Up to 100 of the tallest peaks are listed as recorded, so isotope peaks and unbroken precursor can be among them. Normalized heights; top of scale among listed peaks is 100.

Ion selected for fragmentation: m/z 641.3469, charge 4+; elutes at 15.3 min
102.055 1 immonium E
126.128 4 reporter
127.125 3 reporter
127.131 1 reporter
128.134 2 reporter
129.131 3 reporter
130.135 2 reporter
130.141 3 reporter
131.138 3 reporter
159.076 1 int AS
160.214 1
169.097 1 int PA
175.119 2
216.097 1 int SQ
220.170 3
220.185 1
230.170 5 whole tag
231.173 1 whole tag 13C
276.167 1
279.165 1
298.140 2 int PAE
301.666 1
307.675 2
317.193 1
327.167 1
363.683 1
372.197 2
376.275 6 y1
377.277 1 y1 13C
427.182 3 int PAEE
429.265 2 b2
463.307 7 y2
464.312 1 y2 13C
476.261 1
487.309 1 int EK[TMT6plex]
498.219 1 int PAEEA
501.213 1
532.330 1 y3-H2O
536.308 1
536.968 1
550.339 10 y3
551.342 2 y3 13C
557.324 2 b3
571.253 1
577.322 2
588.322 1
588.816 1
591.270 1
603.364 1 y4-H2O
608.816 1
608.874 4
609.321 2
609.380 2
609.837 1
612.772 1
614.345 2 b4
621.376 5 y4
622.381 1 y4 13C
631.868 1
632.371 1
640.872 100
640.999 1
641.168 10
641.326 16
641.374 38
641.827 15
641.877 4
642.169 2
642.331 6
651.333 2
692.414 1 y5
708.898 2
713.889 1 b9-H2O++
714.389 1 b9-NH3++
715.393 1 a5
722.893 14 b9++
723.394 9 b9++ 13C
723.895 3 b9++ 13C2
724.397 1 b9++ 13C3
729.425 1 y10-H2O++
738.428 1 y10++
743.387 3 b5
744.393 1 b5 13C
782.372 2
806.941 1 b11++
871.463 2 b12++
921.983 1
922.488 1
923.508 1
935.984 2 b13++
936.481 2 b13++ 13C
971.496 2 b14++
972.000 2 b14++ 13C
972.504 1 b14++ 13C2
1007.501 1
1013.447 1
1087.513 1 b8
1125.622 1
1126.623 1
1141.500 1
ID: [TMT6plex]-AQQGESQEK[TMT6plex]PAEEAASSK[TMT6plex]
Chance of being right: 99%
Modified residues: a TMT 6/10/11-plex tag on the N-terminus, a TMT 6/10/11-plex tag on K9 and a TMT 6/10/11-plex tag on K18
Calculated monoisotopic mass: 2561.3542 Da
Precursor mass error: +1.7 ppm
Source protein: Uncharacterized protein (E8L03_05105, A0ABX6NF17)
Taxon: Oceanidesulfovibrio marinus
Observed mass: 2561.358 Da
Peptide ends: one end was not made by the enzyme
Residues the ladder does not order: A1-Q2, S6-E8, P10-A11

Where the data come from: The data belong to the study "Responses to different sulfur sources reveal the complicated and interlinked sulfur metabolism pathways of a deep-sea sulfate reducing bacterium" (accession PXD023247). The biological source of the sample is Oceanidesulfovibrio marinus. Experimental condition: run type: fraction series; strain: CS1; material: cells. The proteins had been digested by trypsin. Fragmentation by HCD; spectra measured on Q Exactive Plus.